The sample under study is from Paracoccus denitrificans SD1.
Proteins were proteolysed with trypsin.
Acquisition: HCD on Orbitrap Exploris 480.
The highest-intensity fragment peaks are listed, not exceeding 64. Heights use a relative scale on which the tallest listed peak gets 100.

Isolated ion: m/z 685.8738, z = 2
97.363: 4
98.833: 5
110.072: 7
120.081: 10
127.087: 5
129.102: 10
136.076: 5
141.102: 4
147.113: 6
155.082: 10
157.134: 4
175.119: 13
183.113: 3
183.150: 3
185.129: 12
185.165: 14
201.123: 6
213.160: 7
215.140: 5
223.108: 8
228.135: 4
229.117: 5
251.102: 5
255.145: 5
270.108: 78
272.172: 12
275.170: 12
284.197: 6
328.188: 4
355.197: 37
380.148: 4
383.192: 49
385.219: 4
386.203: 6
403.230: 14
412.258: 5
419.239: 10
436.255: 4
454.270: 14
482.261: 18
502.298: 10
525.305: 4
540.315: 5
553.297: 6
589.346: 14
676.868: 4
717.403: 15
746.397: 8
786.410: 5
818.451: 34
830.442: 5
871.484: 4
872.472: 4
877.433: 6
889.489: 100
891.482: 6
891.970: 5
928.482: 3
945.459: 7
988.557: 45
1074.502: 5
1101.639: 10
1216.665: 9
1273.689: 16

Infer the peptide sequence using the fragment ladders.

Precursor record: m/z 685.8738 | charge 2+ | neutral mass 1369.733 Da.

y series read C-terminus first; origin at water plus a proton (19.018):
y1 175.119: +156.101 = R
y2 272.172: +97.053 = P
y3 419.239: +147.067 = F
y5 589.346: +170.107 = tentatively A + V, or G + L/I, order unknown
y6 717.403: +128.057 = Q
y7 818.451: +101.048 = T
y8 889.489: +71.038 = A
y9 988.557: +99.068 = V
y10 1101.639: +113.082 = L/I
y11 1216.665: +115.026 = D
y12 1273.689: +57.024 = G
Step from the final y ion to the whole peptide (MH+): 97.05 = P

b series, read from the N-terminus, beginning at a proton (1.007):
b2 155.082: +154.075 = tentatively G + P, order unknown
b3 270.108: +115.026 = D
b4 383.192: +113.084 = L/I
b5 482.261: +99.069 = V
b6 553.297: +71.036 = A

So far the sequence reads PGDLVATQ<170.107>FPR, with masses in place of the unread parts. I and L are not distinguished.

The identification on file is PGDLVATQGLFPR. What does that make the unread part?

170.107 Da is GL, whose residues add up to 170.106.
Total: 1369.735 Da calculated, 1369.733 Da from the precursor.

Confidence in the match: 0.99
Peaks accounted for: 120.081 imm. F, 127.087 a2, 155.082 b2, 175.119 y1, 185.165 int LV-CO, 201.123 int DL-CO, 213.160 int LV, 229.117 int DL, 255.145 y2-NH3, 270.108 b3, 272.172 y2, 284.197 int LVA, 328.188 int DLV, 355.197 a4, 383.192 b4, 419.239 y3, 482.261 b5, 525.305 a6, 553.297 b6, 589.346 y5, 676.868 parent-H2O++, 717.403 y6, 818.451 y7, 871.484 y8-H2O, 889.489 y8, 988.557 y9, 1101.639 y10, 1216.665 y11, 1273.689 y12